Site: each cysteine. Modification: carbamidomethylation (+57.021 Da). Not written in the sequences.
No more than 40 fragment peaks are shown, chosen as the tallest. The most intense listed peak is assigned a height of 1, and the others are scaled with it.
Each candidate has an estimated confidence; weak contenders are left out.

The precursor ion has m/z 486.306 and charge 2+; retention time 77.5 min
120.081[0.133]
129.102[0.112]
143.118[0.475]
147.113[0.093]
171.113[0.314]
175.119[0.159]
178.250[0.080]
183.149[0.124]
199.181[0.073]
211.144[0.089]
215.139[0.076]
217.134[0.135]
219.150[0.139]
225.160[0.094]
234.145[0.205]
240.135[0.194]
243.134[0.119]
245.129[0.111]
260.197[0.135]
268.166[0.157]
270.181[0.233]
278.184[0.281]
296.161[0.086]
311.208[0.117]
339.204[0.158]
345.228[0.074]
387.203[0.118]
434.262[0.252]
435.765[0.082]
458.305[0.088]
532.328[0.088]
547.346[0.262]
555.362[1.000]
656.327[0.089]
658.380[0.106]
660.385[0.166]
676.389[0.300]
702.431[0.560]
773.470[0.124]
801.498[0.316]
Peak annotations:
175.119,y1
345.228,y3
458.305,y4
555.362,y5
278.184,y5^2
702.431,y6
801.498,y7
171.113,b2
270.181,b3
143.118,a2
183.149,int PL-CO
211.144,int PL
217.134,int FP-CO
245.129,int FP
120.081,imm F
Candidates:
  GIVFPLVAR (confident, 99%)
Explained intensity: 54%; Cleavages seen: 6 of 8

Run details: This sample is of Moorella thermoacetica ATCC 39073 origin. The sample: strain: ATCC 39073. The proteins were cleaved with trypsin. Mass spectrometer: Orbitrap Fusion Lumos. Fragmentation method: HCD.